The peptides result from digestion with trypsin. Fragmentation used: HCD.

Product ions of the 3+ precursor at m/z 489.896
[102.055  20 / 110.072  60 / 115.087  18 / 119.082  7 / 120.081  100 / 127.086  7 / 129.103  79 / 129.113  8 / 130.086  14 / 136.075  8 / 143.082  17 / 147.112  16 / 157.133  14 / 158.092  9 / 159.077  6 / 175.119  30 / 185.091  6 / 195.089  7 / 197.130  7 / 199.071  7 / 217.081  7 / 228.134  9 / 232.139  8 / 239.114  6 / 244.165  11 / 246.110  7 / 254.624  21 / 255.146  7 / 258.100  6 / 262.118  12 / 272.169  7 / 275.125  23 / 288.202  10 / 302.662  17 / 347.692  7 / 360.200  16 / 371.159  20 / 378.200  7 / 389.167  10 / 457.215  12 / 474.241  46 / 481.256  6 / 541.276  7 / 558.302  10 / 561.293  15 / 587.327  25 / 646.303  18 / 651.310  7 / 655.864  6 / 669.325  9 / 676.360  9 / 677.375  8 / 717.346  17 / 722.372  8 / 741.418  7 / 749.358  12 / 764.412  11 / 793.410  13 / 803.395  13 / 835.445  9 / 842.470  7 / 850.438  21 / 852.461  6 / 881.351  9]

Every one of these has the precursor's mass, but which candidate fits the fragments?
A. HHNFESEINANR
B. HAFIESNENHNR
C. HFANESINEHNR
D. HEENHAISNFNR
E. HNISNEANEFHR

HHNFESEINANR, labeled A. Number of matched b and y ions: 9 for A, 1 for B, 2 for C, 1 for D and 1 for E.

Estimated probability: 99%
Fragment matches: 102.055: immonium E, 110.072: immonium H, 120.081: immonium F, 129.113: immonium R, 158.092: y1-NH3, 175.119: y1, 195.089: b3++, 275.125: b2, 360.200: y3, 371.159: b3-H2O, 389.167: b3, 457.215: y4-NH3, 474.241: y4, 587.327: y5, 803.395: y7, 881.351: b7